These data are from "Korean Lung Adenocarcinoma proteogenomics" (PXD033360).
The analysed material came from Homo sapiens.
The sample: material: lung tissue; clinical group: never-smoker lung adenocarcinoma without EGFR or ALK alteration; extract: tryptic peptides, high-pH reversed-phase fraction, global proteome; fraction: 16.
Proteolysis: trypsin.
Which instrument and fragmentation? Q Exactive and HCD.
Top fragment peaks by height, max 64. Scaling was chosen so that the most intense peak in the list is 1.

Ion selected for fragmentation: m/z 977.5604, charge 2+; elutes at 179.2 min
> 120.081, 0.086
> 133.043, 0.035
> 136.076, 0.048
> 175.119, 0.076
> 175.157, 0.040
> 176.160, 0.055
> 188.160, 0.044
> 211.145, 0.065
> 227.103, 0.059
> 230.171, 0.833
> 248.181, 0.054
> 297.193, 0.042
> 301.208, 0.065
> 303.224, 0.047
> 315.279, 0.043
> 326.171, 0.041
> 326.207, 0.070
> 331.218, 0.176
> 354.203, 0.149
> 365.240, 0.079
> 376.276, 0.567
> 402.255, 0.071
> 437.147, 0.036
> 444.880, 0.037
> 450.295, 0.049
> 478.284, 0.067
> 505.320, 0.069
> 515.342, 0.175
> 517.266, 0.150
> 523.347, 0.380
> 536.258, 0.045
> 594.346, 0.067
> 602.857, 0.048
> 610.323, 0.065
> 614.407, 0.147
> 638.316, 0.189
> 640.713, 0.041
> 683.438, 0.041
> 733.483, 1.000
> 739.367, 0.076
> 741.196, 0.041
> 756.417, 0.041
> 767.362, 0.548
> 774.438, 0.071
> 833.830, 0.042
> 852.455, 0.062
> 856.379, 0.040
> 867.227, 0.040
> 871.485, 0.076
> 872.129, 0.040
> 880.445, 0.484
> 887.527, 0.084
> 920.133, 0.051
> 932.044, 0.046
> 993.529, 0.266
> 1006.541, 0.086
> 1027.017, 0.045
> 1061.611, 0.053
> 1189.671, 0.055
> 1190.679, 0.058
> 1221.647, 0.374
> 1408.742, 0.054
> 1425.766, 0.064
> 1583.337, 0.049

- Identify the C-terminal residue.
  It is lysine (K).

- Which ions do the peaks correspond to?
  {"y1 +K[TMT6plex]": 376.276, "y2 +F": 523.347, "y4 +PI": 733.483, "b1 +[TMT6plex]-T": 331.218, "b2 +F": 478.284, "b3 +C[Carbamidomethyl]": 638.316, "b4 +Q[Deamidated]": 767.362, "b5 +L": 880.445, "b6 +I": 993.529, "b8 +LD": 1221.647, "a1": 303.224, "a2": 450.295, "a3": 610.323, "a4": 739.367, "a5": 852.455, "internal PI": 211.145, "internal LDP": 326.171, "internal FC[Carbamidomethyl]Q[Deamidated]": 437.147, "immonium F": 120.081, "immonium C(cam)": 133.043, "intact tag": 230.171}

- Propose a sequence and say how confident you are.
  [TMT6plex]-TFC[Carbamidomethyl]Q[Deamidated]LILDPIFK[TMT6plex] (prob. 0.99)

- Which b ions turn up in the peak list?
  b1, b2, b3, b4, b5, b6 and b8.

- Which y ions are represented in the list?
  y1, y2 and y4.

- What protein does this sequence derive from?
  Elongation factor 2 (EEF2, P13639), residues 288 to 299.